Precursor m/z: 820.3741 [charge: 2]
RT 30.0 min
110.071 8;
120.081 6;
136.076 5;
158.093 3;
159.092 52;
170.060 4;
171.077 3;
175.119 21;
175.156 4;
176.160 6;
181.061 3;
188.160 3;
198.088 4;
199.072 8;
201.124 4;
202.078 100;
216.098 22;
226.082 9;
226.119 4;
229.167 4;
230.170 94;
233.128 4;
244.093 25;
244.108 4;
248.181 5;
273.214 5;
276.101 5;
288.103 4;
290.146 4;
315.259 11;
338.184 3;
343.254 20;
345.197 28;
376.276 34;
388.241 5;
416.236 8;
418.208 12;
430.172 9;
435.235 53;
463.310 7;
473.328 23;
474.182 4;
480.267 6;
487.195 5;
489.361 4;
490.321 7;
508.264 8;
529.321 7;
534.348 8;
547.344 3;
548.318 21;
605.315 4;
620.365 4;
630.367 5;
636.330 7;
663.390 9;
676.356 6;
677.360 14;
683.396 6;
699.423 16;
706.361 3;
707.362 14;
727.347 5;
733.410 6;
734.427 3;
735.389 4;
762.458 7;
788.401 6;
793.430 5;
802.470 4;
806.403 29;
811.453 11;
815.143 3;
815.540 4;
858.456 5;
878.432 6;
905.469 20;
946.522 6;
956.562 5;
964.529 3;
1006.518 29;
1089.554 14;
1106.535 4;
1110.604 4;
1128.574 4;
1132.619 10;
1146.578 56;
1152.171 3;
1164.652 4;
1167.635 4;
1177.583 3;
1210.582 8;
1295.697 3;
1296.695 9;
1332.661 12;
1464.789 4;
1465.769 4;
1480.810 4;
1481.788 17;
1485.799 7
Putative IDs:
- NEWGM(+15.99)TVEEIPYR, probability 0.99
Share of listed intensity explained: 37%
Bonds covered: 11 of 12
Neutral mass: 1638.734 Da
Peak identities: {"y(1)": 175.119, "y(2)": 338.184, "y(3)": 435.235, "y(4)": 548.318, "y(5)": 677.360, "y(6)": 806.403, "y(7)": 905.469, "y(8)": 1006.518, "y(10)": 1210.582, "b(2)": 244.093, "b(3)": 430.172, "b(4)": 487.195, "y(1)-NH3": 158.093, "y(3)-NH3": 418.208, "y(9)-CH4SO": 1089.554, "y(10)-CH4SO": 1146.578, "y(11)-CH4SO": 1332.661, "b(2)-H2O": 226.082, "a(2)": 216.098, "imm(Y)": 136.076, "imm(W)": 159.092}

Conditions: Origin (species): Chryseobacterium sp. P567. Proteolysis: trypsin. Spectra were recorded on Orbitrap Exploris 480 using HCD fragmentation.